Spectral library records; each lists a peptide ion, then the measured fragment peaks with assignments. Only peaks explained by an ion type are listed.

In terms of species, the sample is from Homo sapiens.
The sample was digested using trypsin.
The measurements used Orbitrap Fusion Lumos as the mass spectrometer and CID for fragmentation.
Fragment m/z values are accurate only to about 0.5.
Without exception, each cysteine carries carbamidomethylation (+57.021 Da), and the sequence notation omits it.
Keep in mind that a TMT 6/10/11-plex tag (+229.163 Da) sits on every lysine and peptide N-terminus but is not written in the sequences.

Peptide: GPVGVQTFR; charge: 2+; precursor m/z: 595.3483
175.1; 0.143 y1
259.1; 0.144 a1
287.2; 0.328 b1
305.2; 0.177 y2-NH3
406.2; 0.150 y3-NH3
455.4; 0.158 a3
483.4; 0.467 b3
540.3; 0.480 b4
551.5; 0.143 y4
586.5; 0.654 p-H2O++
611.5; 0.240 a5
639.4; 0.916 b5
707.5; 0.347 y6
767.5; 1.000 b6
850.5; 0.198 b7-H2O
868.6; 0.677 b7
903.6; 0.958 y8
987.6; 0.166 a8
997.6; 0.174 b8-H2O
1015.7; 0.565 b8
Probability: 99%